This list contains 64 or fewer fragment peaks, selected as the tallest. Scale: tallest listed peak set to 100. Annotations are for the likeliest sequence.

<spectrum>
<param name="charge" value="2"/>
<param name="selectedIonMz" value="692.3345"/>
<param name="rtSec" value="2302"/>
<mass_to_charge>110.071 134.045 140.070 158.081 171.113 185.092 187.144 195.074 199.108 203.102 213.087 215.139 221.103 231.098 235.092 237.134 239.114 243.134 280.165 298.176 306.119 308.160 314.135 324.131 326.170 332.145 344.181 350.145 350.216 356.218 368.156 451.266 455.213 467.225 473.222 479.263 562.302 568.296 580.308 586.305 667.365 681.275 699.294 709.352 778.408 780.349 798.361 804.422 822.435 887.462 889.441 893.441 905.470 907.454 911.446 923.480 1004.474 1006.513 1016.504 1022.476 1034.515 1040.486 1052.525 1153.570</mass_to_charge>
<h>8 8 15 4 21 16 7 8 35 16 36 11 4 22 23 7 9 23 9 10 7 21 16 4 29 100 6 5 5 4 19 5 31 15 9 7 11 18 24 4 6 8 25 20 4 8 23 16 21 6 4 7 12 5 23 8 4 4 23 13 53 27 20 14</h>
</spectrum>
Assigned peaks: 134.045 [y1]; 235.092 [y2]; 332.145 [y3]; 699.294 [y6]; 798.361 [y7]; 911.446 [y8]; 1040.486 [y9]; 1153.570 [y10]; 231.098 [b2]; 344.181 [b3]; 473.222 [b4]; 586.305 [b5]; 822.435 [b7]; 923.480 [b8]; 1052.525 [b9]; 314.135 [y3-H2O]; 780.349 [y7-H2O]; 893.441 [y8-H2O]; 1022.476 [y9-H2O]; 213.087 [b2-H2O]; 326.170 [b3-H2O]; 455.213 [b4-H2O]; 568.296 [b5-H2O]; 667.365 [b6-H2O]; 804.422 [b7-H2O]; 905.470 [b8-H2O]; 1034.515 [b9-H2O]; 203.102 [a2]; 171.113 [PT-CO internal]; 187.144 [TI-CO internal]; 199.108 [PT internal]; 215.139 [TI internal]; 221.103 [HT-H2O internal]; 237.134 [VH internal]; 239.114 [HT internal]; 243.134 [IE internal]; 350.145 [HTE-H2O internal]; 350.216 [LVH internal]; 356.218 [IEL internal]; 368.156 [HTE internal]; 451.266 [LVHT internal]; 467.225 [VHTE internal]; 479.263 [ELVH internal]; 110.071 [imm(H)]
Peptide: ETIELVHTEPTD [99%]
PTMs: none | Elemental formula: C59H94N14O24 | Theoretical neutral mass: 1382.6565 Da | Error: -1.5 ppm | Intensity explained: 79% | Backbone bonds with an ion: 10 of 11 | From protein: Twinfilin-2 (TWF2, Q6IBS0) | Location: 210-221 | Neutral mass: 1382.654 Da

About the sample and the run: The sample analysed here came from Homo sapiens. Fragmentation mode: HCD.